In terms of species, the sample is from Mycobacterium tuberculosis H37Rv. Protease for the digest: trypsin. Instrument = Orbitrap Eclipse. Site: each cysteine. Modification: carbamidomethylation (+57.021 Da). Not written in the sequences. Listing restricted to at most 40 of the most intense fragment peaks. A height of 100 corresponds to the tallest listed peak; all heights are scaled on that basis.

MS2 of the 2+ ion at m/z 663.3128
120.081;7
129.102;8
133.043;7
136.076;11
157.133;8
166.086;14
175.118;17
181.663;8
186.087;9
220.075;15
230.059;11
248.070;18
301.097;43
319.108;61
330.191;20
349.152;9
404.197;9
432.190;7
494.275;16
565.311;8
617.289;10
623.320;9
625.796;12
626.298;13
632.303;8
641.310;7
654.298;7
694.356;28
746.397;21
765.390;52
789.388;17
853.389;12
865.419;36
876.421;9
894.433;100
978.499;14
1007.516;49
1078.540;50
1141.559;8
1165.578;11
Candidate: CSAIEAAEYGVR, 99%
Mods: only the fixed ones; Calculated monoisotopic mass: 1324.6082 Da; Matched intensity: 68%; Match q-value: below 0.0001; Source protein: (5R,7aS)-5-hydroxy-7a-methyl-1-oxo-2,3,5,6,7,7a-hexahydro-1H-indene-carboxyl-CoA reductase (ipdF, I6YCF0); Residues: 183-194; Taxon: Mycobacterium tuberculosis
Explained peaks: 133.04 a1, 136.08 imm. Y, 175.12 y1, 220.08 a2, 230.06 b2-H2O, 248.07 b2, 301.10 b3-H2O, 319.11 b3, 404.20 a4, 432.19 b4, 494.28 y4, 623.32 y5, 654.30 prec-H2O 2+, 694.36 y6, 765.39 y7, 876.42 y8-H2O, 894.43 y8, 1007.52 y9, 1078.54 y10, 1165.58 y11
Likely also present: ANYIGQDGLYGR (2+, m/z 663.83): 186.09 b2, 349.15 b3, 565.31 y5, 865.42 y8, 978.50 y9, 1141.56 y10